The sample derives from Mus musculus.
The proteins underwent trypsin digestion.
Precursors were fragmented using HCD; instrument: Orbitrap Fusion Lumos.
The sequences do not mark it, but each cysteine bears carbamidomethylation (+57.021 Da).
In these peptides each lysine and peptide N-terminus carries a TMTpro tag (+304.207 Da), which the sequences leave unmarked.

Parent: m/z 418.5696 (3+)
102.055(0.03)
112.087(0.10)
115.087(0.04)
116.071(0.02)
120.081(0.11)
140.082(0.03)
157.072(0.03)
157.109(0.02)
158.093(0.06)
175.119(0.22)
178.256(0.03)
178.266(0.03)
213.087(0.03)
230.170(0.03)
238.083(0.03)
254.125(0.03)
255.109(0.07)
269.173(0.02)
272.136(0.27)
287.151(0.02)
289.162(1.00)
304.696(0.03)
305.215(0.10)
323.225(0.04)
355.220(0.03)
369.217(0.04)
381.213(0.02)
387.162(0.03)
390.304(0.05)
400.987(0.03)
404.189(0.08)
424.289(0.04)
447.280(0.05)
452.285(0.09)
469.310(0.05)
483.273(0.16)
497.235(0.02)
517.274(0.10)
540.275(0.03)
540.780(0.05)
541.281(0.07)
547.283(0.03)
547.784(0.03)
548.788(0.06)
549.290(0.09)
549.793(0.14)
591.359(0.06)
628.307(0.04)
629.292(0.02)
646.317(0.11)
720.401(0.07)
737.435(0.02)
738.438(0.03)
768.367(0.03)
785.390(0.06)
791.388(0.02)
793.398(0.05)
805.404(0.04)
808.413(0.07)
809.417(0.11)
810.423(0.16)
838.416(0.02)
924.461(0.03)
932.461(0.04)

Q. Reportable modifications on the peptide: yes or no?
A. None to report.

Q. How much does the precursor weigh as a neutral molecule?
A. From (m/z − 1.00728) × 3 we get 1252.687 Da.

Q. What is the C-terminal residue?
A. Arginine, i.e. R.

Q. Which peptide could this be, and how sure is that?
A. {"FRELDNR": "99%"}

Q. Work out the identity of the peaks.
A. 175.12 is y1 | 289.16 is y2 | 404.19 is y3 | 517.27 is y4 | 646.32 is y5 | 452.29 is b1 | 304.70 is b2^2 | 369.22 is b3^2 | 483.27 is b5^2 | 157.11 is y1-H2O | 158.09 is y1-NH3 | 272.14 is y2-NH3 | 387.16 is y3-NH3 | 628.31 is y5-H2O | 629.29 is y5-NH3 | 785.39 is y6-NH3 | 591.36 is b2-NH3 | 720.40 is b3-NH3 | 424.29 is a1 | 102.06 is E immonium | 112.09 is R-NH3 immonium | 120.08 is F immonium | 305.22 is cleaved tag

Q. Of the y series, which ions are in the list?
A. y1, y2, y3, y4 and y5.